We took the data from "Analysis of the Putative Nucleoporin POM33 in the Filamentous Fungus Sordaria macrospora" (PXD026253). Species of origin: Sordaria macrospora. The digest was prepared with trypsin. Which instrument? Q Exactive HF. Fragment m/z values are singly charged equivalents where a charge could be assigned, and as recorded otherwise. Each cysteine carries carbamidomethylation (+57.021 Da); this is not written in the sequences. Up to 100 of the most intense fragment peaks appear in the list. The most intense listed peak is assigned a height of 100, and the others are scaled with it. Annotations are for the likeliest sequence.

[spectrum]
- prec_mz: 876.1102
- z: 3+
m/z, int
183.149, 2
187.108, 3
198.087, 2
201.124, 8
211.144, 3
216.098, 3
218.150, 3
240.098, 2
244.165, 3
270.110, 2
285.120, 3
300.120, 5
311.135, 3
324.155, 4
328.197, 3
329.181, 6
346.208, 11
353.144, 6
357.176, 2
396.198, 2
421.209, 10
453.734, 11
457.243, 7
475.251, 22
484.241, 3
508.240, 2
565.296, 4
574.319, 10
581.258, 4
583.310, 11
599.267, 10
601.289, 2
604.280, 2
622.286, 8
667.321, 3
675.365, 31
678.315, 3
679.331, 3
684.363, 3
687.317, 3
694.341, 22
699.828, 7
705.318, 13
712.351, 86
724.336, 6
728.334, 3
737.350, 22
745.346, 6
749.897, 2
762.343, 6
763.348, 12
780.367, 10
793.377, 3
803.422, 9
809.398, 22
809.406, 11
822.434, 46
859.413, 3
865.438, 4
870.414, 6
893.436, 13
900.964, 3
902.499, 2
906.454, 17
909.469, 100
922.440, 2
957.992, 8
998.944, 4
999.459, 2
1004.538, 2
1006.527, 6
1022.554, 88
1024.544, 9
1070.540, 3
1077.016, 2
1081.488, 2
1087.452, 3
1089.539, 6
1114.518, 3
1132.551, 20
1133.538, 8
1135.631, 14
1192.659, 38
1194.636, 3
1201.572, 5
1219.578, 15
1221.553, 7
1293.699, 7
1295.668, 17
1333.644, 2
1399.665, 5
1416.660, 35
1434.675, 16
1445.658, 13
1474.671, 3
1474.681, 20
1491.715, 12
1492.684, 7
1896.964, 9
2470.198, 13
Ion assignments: 218.150 y2 +AK | 346.208 y3 +Q | 475.251 y4 +E | 574.319 y5 +V | 675.365 y6 +T | 822.434 y7 +F | 909.469 y8 +S | 1022.554 y9 +L | 1135.631 y10 +I | 1192.659 y11 +G | 1293.699 y12 +T | 957.992 y18²⁺ | 211.144 b2 +LP | 484.241 b5 +DGT | 583.310 b6 +V | 712.351 b7 +E | 809.406 b8 +P | 906.454 b9 +P | 1132.551 b11 +PE | 1219.578 b12 +S | 1434.675 b14 +NT | 201.124 y2-NH3 | 328.197 y3-H2O | 329.181 y3-NH3 | 457.243 y4-H2O | 1004.538 y9-H2O | 900.964 y17-NH3²⁺ | 1896.964 y18-H2O | 565.296 b6-H2O | 694.341 b7-H2O | 1201.572 b12-H2O | 1416.660 b14-H2O | 1474.671 b15-NH3 | 183.149 a2 | 198.087 int. NT-H2O | 216.098 int. NT | 270.110 int. PDG | 324.155 int. EPP | 357.176 int. VEQ | 421.209 int. EPPP | 508.240 int. PPPES | 599.267 int. PDGTVE | 622.286 int. PPPESN
Sequences that fit:
- LPDGTVEPPPESNTGILSFTVEQAK | 0.95
Modifications: none | Calculated mass: 2625.3174 Da | Bond coverage: 19 of 24 | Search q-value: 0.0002 | Taxon: Sordaria macrospora | Precursor neutral mass: 2625.309 Da